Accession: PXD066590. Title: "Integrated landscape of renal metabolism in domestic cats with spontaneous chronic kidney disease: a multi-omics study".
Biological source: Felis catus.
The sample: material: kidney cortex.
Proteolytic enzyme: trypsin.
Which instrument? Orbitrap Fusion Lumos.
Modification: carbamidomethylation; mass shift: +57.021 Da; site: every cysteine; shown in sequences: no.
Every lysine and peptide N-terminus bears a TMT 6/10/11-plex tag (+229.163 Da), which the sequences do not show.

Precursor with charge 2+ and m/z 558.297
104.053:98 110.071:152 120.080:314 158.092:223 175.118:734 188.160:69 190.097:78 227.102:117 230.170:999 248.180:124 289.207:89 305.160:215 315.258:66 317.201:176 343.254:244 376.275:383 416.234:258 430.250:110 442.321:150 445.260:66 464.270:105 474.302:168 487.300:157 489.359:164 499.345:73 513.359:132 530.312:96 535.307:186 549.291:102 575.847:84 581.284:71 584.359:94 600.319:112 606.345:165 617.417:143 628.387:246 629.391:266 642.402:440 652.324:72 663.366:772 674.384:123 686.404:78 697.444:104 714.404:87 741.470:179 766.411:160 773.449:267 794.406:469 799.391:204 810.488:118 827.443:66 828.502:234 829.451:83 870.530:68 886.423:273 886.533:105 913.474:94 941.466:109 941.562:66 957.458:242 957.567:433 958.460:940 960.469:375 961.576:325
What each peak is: 175.118 y1 | 581.284 y5 | 652.324 y6 | 799.391 y7 | 317.201 b1 | 464.270 b2 | 535.307 b3 | 606.345 b4 | 663.366 b5 | 794.406 b6 | 941.466 b7 | 158.092 y1-NH3 | 305.160 y2-NH3 | 289.207 a1 | 766.411 a6 | 913.474 a7 | 549.291 p-H2O++ | 104.053 imm M | 120.080 imm F | 230.170 cleaved tag
Possible peptides:
1) SFAAGMFR, very high
PTMs: only the fixed ones | Molecular formula: C48[13C]4H79N12[15N]O12S | Calculated mass: 1114.5796 Da | Bond coverage: 7 of 7 | Protein's organism: Felis catus | Observed mass: 1114.579 Da
Likely interfering peptide: LVAEVSLR (2+), giving 442.321 b2 | 474.302 y4 | 513.359 b3 | 642.402 b4 | 674.384 y6 | 741.470 b5 | 773.449 y7 | 828.502 b6